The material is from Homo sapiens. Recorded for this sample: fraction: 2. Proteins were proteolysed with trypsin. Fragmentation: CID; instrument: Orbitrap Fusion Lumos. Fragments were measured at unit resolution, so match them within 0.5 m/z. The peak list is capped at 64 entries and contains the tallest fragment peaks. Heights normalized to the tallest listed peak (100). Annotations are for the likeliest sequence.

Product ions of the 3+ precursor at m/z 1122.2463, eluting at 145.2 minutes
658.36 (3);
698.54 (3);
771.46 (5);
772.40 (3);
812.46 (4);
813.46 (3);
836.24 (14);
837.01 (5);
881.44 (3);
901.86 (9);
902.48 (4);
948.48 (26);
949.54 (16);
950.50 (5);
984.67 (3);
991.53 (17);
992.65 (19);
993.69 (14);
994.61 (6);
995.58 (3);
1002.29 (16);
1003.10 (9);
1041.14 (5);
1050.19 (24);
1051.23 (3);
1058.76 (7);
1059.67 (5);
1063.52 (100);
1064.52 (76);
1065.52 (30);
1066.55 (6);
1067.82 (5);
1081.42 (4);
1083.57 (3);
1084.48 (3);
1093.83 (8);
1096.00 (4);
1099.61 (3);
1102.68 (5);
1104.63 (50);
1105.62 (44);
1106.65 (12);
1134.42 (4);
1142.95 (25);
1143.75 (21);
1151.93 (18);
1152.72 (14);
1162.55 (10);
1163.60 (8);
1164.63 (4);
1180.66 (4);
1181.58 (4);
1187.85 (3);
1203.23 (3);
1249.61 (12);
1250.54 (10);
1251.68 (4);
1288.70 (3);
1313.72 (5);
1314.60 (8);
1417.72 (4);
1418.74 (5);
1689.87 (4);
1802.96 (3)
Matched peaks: {"948.48": "y6+", "1063.52": "y7+ +D", "1162.55": "y8+ +V", "1249.61": "y9+ +S", "1187.85": "y20++", "658.36": "b4+", "771.46": "b5+ +I", "991.53": "b7+ +GY", "1104.63": "b8+ +L", "1288.70": "b10+ +PS", "1417.72": "b11+ +E", "901.86": "b15++", "1002.29": "b17++ +NS", "1058.76": "b18++ +L", "1151.93": "b20++ +SV", "836.24": "b14-H2O++", "949.54": "y6+ M+1", "1064.52": "y7+ M+1", "1105.62": "b8+ M+1", "1163.60": "y8+ M+1", "1250.54": "y9+ M+1"}
Best hit: [TMT6plex]-AIEDIGYLPSEGTLLNSLSVDPDAEC[Carbamidomethyl]K[TMT6plex] - 90%
Modifications: a TMT 6/10/11-plex tag on the N-terminus, carbamidomethylation on C26 and a TMT 6/10/11-plex tag on K27
Chemical formula: C141[13C]8H240N32[15N]2O51S
Precursor mass error: +0.3 ppm
Explained intensity: 59%
Bonds covered: 12 of 26
Measured neutral mass: 3363.717 Da
Peptide ends: one end was not made by the enzyme
Residues whose order the peaks leave open: A1-D4, G6-Y7, P9-S10, G12-L15, N16-S17, P22-K27